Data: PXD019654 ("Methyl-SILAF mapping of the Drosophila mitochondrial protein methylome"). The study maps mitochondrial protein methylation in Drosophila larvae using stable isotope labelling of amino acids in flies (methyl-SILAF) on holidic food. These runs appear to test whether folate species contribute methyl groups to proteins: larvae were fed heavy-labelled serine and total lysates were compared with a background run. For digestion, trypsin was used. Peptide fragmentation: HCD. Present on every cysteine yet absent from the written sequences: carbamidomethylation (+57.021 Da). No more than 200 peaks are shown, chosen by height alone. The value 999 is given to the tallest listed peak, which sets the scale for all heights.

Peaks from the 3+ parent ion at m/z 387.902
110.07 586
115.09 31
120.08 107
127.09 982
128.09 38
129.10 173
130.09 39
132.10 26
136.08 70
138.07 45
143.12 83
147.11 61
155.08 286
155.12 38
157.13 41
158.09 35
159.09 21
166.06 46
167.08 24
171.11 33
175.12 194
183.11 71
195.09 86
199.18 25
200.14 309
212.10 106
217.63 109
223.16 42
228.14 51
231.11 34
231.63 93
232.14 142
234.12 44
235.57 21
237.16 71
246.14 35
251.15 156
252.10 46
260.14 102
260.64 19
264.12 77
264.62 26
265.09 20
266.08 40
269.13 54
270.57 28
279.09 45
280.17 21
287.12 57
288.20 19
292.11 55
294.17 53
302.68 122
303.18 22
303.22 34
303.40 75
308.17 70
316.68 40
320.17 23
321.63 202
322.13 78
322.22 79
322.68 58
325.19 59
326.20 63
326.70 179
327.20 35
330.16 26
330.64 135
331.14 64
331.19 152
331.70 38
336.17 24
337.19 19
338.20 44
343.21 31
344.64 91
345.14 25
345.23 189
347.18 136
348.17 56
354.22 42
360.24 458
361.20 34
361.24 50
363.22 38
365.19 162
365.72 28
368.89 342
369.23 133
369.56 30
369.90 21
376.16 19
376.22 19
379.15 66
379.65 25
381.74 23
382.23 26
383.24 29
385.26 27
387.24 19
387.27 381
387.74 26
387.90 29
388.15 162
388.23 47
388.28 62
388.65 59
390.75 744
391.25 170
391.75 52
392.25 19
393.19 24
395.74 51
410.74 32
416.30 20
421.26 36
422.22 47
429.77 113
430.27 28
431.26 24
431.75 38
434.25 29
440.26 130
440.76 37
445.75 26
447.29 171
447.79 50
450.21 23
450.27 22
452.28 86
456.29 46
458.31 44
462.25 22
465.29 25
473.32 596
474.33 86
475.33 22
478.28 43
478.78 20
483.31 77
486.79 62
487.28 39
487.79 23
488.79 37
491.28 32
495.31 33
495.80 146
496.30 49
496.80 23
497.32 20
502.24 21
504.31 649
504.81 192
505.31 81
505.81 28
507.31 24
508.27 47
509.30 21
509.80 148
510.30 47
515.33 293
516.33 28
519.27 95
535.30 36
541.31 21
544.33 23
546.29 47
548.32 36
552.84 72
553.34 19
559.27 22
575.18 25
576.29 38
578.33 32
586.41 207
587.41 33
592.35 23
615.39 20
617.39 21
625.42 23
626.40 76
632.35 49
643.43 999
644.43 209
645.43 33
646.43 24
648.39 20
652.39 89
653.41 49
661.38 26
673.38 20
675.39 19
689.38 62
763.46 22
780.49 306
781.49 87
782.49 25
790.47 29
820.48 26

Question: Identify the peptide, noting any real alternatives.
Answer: GPNLHGLIGRK (99%)

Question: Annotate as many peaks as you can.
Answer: imm. H 110.07, a2 127.09, a2 13C 128.09, y1-18 129.10, y1-17 130.09, int(GL-28) 143.12, y1 147.11, b2 155.08, int(GL) 171.11, int(HG) 195.09, int(NL-28) 200.14, int(PN) 212.10, int(LH-28) 223.16, int(NL) 228.14, y4^2 237.16, int(LH) 251.15, b3-17 252.10, b5^2 260.14, b5^2 13C 260.64, b3 269.13, y2 303.22, int(LHG) 308.17, y6^2 322.22, int(PNL) 325.19, y3-17 343.21, y3 360.24, y3 13C 361.24, int(NLH) 365.19, y10^3 368.89, y10^3 13C 369.23, y10^3 13C2 369.56, y10^3 13C3 369.90, p^3 387.90, y7^2 390.75, y7^2 13C 391.25, y7^2 13C2 391.75, y7^2 13C3 392.25, int(LHGL) 421.26, int(NLHG) 422.22, y8^2 447.29, y8^2 13C 447.79, y4-17 456.29, int(PNLH) 462.25, y4 473.32, y4 13C 474.33, y4 13C2 475.33, a5 491.28, y9-17^2 495.80, y9-17^2 13C 496.30, y9-17^2 13C2 496.80, b5-17 502.24, y9^2 504.31, y9^2 13C 504.81, y9^2 13C2 505.31, y9^2 13C3 505.81, b5 519.27, y10-17^2 544.33, y10^2 552.84, y10^2 13C 553.34, b6-17 559.27, b6 576.29, y5 586.41, y5 13C 587.41, y6-17 626.40, int(PNLHGL) 632.35, y6 643.43, y6 13C 644.43, y6 13C2 645.43, y6 13C3 646.43, a7 661.38, b7 689.38, y7-17 763.46, y7 780.49, y7 13C 781.49, y7 13C2 782.49